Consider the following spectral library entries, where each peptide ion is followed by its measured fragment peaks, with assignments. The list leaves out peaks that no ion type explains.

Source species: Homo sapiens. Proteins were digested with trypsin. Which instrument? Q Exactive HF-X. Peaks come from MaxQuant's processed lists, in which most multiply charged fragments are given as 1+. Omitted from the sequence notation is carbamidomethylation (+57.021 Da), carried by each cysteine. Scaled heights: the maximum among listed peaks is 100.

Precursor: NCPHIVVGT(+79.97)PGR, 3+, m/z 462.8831
207.126	10	internal PH-CO
223.156	9	internal HI-CO
232.141	7	y2
235.119	55	internal PH
251.150	9	internal HI
275.082	13	b2
329.194	100	y3
348.205	12	internal PHI
412.231	17	y4-H3PO4
469.253	80	y5-H3PO4
492.170	7	b4-NH3
507.797	11	y10-H3PO4++
509.193	26	b4
567.228	10	y5
568.322	56	y6-H3PO4
605.253	7	b5-NH3
622.277	10	b5
666.297	14	y6
667.394	40	y7-H3PO4
721.347	7	b6
765.369	10	y7
780.474	37	y8-H3PO4
878.446	10	y8
917.536	16	y9-H3PO4
Conf.: very strong, 99%